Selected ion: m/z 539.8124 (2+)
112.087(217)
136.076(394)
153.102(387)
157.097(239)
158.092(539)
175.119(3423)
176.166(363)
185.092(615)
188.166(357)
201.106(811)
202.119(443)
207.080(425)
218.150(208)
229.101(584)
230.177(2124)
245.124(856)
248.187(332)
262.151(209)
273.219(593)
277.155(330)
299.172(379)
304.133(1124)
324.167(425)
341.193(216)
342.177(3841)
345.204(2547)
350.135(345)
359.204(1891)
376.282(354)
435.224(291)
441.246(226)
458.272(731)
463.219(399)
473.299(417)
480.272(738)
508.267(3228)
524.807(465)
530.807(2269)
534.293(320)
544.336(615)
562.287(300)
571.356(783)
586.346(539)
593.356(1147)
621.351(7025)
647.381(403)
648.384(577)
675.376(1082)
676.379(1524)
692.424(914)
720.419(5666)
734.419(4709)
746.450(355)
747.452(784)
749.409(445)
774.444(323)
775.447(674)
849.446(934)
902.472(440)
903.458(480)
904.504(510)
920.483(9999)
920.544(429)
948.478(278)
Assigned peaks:
  175.119 y_1 +R
  262.151 y_2 +S
  359.204 y_3 +P
  458.272 y_4 +V
  571.356 y_5 +L
  734.419 y_6 +Y
  621.351 b_3 +[TMT6plex]-DYL
  720.419 b_4 +V
  904.504 b_6 +PS
  158.092 y_1-NH3
  245.124 y_2-NH3
  341.193 y_3-H2O
  342.177 y_3-NH3
  441.246 y_4-NH3
  530.807 parent-H2O^2+
  157.097 PS-CO internal
  185.092 PS internal
  277.155 YL internal
  112.087 immonium R-NH3
  136.076 immonium Y
Peptide call: [TMT6plex]-DYLVPSR
Reliability: high, 99%
Could also be: none found
Modified residues: a TMT 6/10/11-plex tag on the N-terminus
Mass error: +7.5 ppm
Matched intensity: 47%
Backbone bonds with an ion: 6 of 6
Protein match: Aspartate--tRNA ligase (aspS, Q8XCI7)
Location: 175-181
Protein's organism: Escherichia coli

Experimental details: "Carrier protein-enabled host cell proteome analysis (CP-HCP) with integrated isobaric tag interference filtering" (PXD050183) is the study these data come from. Derived from Escherichia coli. Digestion: trypsin. For these measurements the instrument was Orbitrap Fusion and fragmentation was done by HCD.